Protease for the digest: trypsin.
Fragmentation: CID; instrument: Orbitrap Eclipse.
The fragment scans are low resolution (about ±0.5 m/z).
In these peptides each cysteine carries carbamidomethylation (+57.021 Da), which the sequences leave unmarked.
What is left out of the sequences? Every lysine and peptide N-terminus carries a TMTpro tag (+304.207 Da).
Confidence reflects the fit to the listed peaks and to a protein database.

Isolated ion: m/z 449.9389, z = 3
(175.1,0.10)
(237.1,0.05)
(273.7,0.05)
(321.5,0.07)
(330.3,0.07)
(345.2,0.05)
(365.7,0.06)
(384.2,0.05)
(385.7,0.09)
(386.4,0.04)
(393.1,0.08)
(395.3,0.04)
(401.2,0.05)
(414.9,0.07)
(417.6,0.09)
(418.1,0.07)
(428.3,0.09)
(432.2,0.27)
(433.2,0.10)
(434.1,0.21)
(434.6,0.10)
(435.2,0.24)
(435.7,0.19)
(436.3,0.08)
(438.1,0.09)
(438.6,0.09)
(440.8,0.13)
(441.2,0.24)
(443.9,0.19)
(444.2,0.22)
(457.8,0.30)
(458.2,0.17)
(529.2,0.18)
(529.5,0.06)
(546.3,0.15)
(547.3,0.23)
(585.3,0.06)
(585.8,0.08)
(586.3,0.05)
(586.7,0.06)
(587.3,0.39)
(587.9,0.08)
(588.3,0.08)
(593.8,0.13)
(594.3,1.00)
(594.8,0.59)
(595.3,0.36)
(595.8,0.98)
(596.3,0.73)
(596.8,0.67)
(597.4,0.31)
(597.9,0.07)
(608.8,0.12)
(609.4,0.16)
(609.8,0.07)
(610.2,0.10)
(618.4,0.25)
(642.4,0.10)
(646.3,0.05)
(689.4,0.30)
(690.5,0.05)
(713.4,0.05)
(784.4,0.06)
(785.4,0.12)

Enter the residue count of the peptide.
Length: 9 residues.

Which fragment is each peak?
y1 175.1 | y4 546.3 | y4^2+ 273.7 | y5^2+ 330.3 | y6^2+ 365.7 | y7^2+ 401.2 | y8^2+ 457.8 | b2 547.3 | b3 618.4 | b4 689.4 | b4^2+ 345.2 | b8^2+ 587.3 | y3-NH3 428.3 | y5-NH3 642.4 | y6-NH3 713.4 | p-H2O^3+ 444.2 | b4 isotope 690.5

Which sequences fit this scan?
{"ELAALTNRR": "confident"}

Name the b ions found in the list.
b2, b3, b4 and b8.

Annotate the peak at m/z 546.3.
Ion: y4. m/z: 546.3. Corresponds to the last 4 residues (TNRR), charge 1+.

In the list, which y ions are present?
y1, y4, y5, y6, y7 and y8.